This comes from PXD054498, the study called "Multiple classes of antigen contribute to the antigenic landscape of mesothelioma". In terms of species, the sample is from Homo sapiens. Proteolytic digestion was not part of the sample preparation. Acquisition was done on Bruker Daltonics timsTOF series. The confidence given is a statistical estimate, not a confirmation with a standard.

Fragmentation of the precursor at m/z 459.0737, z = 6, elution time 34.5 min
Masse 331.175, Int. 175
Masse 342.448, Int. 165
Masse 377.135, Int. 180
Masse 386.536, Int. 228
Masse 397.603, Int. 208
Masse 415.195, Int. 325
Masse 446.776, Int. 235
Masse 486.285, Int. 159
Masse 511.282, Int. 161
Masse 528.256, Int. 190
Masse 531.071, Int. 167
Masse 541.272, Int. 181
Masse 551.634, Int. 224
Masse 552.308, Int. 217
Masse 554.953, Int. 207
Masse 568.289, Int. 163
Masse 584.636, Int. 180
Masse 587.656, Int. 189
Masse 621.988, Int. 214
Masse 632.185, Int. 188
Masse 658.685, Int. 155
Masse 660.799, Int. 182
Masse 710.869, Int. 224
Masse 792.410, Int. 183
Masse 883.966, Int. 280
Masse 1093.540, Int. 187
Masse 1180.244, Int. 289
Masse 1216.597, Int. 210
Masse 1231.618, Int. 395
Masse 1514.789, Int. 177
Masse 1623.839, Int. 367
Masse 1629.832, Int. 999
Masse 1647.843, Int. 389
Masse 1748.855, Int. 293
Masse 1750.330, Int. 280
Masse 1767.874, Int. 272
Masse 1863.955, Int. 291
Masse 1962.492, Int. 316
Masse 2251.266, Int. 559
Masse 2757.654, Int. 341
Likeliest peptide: SRNGMVLKPHFHKDWQRRVATW
Certainty: about even, 60%
Also possible: other [about even, 40%]
Measured neutral mass: 2748.399 Da
Interpreted peaks: b4 (415.20) | int FHKD (528.26) | y14(3+) (621.99) | y13(2+) (883.97) | b13-H2O (1514.79) | y12 (1629.83) | b14 (1647.84) | y13-H2O (1748.86) | y14 (1863.96)